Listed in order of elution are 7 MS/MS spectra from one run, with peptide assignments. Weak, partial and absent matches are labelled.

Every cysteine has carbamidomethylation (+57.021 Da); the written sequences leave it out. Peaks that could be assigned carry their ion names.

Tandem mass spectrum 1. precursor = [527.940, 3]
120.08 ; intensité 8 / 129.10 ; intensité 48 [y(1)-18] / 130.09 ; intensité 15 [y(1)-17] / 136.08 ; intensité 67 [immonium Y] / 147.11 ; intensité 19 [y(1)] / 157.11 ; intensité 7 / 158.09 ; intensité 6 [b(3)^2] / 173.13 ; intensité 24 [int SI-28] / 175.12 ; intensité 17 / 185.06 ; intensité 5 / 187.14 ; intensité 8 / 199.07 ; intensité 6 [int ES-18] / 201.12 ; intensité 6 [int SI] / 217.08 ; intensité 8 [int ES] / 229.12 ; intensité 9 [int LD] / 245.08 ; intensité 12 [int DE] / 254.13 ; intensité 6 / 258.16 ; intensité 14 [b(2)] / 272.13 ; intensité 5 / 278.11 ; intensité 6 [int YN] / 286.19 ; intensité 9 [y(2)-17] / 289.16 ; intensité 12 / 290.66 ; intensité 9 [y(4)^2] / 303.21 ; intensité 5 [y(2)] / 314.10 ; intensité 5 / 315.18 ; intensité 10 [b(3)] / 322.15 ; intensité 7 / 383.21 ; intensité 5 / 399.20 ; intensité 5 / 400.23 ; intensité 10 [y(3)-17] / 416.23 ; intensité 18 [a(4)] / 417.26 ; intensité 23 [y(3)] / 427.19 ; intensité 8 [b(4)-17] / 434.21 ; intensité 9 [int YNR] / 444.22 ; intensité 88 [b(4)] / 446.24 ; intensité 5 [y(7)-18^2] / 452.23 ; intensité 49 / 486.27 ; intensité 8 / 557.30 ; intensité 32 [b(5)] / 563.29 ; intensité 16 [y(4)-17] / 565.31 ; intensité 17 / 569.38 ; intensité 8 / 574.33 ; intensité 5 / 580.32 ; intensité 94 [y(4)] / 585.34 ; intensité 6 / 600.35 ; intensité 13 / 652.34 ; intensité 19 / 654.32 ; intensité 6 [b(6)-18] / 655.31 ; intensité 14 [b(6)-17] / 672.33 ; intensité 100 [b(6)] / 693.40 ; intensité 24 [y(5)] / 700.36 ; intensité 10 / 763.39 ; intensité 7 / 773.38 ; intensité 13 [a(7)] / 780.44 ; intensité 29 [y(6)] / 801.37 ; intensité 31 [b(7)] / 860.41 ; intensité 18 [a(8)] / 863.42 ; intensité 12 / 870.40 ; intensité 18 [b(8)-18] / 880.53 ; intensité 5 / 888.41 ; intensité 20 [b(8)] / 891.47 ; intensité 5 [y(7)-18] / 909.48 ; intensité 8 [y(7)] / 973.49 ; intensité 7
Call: RTGELDESIYNRK via the M+1 peak - very high, 99%
PTMs: none
Backbone bonds with an ion: 11 of 12
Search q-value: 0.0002
Protein match: Sodium/dicarboxylate symporter family protein (TDE_0130, Q73RF9)
Protein positions: 440-452
Organism: Treponema denticola
Neutral mass: 1580.798 Da (M+1 peak)

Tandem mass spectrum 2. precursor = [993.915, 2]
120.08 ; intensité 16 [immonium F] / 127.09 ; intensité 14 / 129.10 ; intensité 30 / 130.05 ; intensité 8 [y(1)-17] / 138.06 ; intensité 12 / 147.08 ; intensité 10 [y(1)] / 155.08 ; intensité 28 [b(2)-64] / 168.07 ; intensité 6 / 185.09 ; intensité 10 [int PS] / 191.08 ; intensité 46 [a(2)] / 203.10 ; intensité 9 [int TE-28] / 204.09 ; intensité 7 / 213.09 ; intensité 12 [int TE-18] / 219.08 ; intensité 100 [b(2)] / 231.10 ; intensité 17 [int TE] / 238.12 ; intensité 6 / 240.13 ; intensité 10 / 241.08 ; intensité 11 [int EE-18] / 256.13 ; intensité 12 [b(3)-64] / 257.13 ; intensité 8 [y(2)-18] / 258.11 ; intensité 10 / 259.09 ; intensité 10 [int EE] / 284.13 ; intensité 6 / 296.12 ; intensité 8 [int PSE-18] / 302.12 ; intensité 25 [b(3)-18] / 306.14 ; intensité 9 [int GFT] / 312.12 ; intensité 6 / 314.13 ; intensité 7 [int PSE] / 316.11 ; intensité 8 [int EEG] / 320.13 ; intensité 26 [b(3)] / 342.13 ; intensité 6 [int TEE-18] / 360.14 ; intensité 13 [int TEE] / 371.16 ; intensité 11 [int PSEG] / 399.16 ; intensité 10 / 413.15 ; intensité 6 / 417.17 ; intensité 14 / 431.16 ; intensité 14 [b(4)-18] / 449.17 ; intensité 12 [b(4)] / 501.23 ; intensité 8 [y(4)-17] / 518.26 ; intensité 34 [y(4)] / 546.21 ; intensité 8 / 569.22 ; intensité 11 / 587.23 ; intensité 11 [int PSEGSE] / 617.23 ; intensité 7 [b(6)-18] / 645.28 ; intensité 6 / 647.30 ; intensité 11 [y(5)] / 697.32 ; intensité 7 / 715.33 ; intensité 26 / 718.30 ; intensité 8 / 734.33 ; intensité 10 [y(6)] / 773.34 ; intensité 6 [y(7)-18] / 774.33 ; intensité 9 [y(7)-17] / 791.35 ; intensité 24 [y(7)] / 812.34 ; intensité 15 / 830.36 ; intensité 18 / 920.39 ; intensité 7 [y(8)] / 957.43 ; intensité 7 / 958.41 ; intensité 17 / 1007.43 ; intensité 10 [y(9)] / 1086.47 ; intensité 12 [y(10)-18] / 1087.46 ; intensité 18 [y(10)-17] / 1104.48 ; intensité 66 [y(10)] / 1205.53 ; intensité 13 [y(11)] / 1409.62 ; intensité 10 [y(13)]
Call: M[Oxidation]ATEEGFTPSEGSEKN[Deamidated]QQ - high, 85%; or M[Oxidation]ATEEGFTPSEGSEKNQ[Deamidated]Q - very low, 10%
The site of the modification is ambiguous.
PTMs: oxidation on M1 and deamidation on N16
Backbone bonds with an ion: 13 of 17
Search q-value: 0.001
Protein match: Flagellar filament outer layer protein (flaA, Q73M00)
Protein positions: 332-349
Organism: Treponema denticola
Neutral mass: 1985.815 Da

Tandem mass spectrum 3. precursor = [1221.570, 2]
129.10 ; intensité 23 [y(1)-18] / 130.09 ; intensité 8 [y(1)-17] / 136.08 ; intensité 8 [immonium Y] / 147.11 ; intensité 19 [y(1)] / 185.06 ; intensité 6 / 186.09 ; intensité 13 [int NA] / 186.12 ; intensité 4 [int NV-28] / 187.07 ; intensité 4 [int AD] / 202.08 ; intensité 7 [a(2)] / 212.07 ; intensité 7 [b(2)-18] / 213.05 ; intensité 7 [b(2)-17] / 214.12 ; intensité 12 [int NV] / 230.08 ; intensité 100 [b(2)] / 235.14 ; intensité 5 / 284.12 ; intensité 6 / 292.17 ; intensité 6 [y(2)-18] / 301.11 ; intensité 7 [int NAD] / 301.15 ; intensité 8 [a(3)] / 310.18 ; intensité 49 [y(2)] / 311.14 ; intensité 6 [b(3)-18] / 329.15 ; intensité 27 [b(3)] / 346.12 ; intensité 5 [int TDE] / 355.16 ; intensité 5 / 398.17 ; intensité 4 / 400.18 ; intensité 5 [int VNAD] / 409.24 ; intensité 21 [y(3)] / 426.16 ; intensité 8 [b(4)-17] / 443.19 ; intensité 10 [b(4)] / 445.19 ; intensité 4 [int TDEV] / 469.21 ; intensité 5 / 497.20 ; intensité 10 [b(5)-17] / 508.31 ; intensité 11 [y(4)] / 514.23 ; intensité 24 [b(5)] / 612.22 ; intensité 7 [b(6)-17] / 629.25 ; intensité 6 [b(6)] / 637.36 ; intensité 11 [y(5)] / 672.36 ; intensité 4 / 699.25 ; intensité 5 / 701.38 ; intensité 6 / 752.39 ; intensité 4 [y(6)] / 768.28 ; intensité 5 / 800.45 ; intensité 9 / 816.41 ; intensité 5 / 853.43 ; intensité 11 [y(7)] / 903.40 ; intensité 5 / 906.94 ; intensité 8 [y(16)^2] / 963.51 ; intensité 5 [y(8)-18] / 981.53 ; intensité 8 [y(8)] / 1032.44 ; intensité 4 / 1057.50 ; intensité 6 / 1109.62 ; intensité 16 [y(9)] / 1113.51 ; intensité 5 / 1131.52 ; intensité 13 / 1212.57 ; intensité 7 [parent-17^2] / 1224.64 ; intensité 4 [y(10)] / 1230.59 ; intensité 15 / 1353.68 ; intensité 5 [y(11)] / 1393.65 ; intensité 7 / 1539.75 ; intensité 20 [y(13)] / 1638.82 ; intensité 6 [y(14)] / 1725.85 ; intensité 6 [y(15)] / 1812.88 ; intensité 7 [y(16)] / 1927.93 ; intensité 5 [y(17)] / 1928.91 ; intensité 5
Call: DNVNADSSVGEEDKKTDEVVYK via the M+1 peak - very high, 98%
PTMs: none
Backbone bonds with an ion: 19 of 21
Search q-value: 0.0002
Protein match: Conserved domain protein (TDE_2369, Q73K53)
Protein positions: 64-85
Organism: Treponema denticola
Neutral mass: 2441.125 Da (M+1 peak)

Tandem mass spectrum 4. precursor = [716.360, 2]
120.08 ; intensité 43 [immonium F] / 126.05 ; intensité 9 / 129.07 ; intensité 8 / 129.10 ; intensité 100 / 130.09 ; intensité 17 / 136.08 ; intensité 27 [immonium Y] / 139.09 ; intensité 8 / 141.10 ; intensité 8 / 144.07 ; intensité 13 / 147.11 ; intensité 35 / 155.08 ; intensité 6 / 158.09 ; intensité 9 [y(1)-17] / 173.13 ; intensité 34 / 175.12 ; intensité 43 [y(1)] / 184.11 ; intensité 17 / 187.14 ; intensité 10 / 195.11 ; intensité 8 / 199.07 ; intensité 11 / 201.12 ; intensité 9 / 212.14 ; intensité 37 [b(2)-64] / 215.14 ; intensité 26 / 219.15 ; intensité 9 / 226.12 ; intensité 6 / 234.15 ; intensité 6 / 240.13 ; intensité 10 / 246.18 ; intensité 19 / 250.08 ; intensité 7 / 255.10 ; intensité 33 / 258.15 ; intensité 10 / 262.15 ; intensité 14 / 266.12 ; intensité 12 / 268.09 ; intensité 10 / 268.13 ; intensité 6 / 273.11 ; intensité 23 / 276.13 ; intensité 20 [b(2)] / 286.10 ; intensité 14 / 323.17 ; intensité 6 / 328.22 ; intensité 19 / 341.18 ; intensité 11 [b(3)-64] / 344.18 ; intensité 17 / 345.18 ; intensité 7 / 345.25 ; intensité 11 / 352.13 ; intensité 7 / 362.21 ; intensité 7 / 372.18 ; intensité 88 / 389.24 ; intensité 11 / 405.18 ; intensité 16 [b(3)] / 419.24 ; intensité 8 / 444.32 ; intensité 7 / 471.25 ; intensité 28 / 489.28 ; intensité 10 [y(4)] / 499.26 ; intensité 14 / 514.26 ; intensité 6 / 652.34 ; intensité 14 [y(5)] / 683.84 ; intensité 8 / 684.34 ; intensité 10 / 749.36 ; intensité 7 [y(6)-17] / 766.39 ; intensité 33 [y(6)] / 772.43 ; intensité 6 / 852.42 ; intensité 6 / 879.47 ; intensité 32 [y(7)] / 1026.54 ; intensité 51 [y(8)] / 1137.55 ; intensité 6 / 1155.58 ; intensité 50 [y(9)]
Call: M[Oxidation]KEFLNYNTVR via the M+1 peak - very high, 99%
PTMs: oxidation on M1
Backbone bonds with an ion: 7 of 10
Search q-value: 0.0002
Protein match: Phosphoribosyl transferase domain protein (TDE_1545, Q73MG3)
Protein positions: 1-11
Organism: Treponema denticola
Neutral mass: 1430.705 Da (M+1 peak)

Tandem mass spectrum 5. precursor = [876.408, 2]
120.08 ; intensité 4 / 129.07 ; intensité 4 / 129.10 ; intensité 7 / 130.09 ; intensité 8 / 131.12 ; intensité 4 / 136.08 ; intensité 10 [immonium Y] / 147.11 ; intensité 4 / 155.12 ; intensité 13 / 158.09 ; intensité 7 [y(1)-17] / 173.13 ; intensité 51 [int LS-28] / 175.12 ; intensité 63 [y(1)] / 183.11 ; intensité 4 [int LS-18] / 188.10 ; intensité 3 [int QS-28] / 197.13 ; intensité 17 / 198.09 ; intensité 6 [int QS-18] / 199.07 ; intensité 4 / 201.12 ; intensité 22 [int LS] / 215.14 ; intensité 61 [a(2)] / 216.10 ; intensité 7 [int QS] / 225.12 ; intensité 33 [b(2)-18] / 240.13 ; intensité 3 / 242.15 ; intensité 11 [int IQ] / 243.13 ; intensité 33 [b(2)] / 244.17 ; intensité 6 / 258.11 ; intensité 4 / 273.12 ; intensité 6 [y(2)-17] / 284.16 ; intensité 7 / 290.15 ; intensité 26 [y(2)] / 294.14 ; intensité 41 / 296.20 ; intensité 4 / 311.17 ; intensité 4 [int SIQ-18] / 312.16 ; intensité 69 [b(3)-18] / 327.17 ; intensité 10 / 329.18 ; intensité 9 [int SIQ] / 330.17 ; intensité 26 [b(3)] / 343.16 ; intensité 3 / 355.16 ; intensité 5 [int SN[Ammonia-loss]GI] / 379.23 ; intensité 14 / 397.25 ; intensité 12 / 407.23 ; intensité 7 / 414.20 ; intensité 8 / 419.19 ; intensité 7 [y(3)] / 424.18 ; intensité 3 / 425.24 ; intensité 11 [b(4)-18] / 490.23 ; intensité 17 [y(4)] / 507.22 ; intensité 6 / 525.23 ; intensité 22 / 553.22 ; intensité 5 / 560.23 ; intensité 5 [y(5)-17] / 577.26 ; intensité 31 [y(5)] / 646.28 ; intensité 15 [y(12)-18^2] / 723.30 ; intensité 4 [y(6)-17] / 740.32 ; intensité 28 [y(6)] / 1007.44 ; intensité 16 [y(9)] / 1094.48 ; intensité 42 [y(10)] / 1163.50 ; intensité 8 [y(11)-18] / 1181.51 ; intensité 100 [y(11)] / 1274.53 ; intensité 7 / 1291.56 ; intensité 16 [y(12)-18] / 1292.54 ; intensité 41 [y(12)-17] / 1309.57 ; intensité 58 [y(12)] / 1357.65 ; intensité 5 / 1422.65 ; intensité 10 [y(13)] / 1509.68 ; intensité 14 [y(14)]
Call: ELSIQSSN[Ammonia-loss]GIYSAEDR - moderate, 70%; or none of these - very low, 30%
Neutral mass: 1750.801 Da

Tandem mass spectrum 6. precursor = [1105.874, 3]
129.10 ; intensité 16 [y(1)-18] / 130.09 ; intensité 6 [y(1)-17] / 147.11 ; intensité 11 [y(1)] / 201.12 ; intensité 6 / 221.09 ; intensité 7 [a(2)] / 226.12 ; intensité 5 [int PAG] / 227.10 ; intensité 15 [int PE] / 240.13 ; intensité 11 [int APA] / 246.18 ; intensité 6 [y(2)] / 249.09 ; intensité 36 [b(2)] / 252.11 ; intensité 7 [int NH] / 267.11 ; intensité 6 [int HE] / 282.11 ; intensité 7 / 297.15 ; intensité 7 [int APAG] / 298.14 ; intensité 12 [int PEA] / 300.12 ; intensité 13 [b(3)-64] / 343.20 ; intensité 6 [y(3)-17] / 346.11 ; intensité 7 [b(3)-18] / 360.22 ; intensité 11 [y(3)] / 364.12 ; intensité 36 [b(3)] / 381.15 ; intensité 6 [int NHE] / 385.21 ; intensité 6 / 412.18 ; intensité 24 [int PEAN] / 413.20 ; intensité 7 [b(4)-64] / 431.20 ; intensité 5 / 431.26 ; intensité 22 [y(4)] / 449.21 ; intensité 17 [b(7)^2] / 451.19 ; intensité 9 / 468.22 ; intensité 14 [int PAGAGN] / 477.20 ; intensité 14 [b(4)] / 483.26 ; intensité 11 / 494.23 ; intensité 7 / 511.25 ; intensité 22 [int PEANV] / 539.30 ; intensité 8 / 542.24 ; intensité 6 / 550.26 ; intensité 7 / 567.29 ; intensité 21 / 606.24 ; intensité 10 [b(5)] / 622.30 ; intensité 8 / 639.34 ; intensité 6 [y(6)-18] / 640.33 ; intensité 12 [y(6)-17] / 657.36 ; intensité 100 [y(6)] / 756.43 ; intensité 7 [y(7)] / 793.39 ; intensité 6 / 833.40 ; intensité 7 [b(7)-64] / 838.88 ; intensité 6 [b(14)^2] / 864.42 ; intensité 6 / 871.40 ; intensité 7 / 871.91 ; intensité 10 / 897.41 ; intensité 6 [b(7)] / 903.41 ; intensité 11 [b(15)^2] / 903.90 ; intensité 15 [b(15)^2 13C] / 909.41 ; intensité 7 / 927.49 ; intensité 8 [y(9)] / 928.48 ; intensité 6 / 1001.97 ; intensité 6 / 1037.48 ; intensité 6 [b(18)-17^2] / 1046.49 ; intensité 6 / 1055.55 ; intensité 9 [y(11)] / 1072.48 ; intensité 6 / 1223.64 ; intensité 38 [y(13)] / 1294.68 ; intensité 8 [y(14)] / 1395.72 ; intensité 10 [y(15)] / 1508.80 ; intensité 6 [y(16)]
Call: M[Oxidation]TDIEKYSAELQNHEITAPAGAGNVPEANVK via the M+2 peak - very high, 98%
PTMs: oxidation on M1
Backbone bonds with an ion: 18 of 30
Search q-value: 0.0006
Protein match: Glycine reductase complex protein GrdC (grdC, Q73R51)
Protein positions: 362-392
Organism: Treponema denticola
Neutral mass: 3314.600 Da (M+2 peak)

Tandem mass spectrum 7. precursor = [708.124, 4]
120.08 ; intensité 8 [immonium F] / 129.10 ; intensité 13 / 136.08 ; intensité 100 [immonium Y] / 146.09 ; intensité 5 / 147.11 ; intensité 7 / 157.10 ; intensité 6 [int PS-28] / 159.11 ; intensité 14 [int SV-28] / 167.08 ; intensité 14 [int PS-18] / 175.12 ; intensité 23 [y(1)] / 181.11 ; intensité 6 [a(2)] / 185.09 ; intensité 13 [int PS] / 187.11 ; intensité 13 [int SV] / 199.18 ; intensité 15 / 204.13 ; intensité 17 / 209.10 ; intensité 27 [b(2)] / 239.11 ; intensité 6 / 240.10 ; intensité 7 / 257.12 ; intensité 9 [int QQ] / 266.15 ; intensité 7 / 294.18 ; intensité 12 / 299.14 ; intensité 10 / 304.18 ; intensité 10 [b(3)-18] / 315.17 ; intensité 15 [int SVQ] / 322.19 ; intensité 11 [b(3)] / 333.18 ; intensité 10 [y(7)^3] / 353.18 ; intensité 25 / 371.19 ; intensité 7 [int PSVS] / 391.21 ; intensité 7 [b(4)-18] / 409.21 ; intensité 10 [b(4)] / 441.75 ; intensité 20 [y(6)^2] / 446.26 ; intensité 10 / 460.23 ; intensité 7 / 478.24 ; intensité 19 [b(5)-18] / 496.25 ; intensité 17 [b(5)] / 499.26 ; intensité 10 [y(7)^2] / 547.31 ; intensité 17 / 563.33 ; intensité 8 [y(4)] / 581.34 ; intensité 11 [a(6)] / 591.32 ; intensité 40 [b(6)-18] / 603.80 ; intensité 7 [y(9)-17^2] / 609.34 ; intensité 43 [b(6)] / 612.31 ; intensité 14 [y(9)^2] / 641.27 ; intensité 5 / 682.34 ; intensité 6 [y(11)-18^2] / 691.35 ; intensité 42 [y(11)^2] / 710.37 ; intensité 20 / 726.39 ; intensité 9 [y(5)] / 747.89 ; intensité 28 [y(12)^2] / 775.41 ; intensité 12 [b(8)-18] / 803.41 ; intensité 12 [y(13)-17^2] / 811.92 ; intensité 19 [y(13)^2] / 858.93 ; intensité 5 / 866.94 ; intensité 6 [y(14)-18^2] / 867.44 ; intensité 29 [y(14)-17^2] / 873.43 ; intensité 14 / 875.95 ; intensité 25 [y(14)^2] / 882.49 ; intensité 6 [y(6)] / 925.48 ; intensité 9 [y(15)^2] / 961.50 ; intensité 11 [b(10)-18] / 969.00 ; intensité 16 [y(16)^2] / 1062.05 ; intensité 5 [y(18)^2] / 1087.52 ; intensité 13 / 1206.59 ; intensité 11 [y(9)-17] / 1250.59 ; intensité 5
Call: HALSSIPSVSVQQLGTPEDRYFQIR via the M+1 peak - very high, 99%
PTMs: none
Backbone bonds with an ion: 18 of 24
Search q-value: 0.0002
Protein match: Protein-export membrane protein SecF (secF, Q73PW5)
Protein positions: 160-184
Organism: Treponema denticola
Neutral mass: 2828.467 Da (M+1 peak)

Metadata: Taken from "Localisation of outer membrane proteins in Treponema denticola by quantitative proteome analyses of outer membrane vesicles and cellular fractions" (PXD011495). The sample analysed here came from Treponema denticola ATCC 35405. Cleaved with trypsin. Spectra were acquired on Q Exactive.